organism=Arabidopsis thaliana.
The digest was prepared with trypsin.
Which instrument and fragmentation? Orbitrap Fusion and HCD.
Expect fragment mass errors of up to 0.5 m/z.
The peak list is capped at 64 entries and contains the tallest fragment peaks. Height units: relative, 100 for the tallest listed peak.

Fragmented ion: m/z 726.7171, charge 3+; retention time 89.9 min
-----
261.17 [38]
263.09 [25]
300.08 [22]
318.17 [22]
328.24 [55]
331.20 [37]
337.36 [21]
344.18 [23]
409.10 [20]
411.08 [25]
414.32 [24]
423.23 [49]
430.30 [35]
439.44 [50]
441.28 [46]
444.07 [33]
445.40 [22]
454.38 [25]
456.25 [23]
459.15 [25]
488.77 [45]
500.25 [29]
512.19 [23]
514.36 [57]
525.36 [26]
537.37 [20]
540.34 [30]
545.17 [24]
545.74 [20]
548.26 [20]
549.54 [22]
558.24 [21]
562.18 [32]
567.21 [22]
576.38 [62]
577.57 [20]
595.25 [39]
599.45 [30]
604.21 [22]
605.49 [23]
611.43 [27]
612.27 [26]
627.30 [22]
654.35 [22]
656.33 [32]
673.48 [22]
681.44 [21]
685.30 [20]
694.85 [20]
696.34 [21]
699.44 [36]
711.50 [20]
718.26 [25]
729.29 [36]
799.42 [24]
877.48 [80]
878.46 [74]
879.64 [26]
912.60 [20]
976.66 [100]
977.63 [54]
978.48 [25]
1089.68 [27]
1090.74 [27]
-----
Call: none found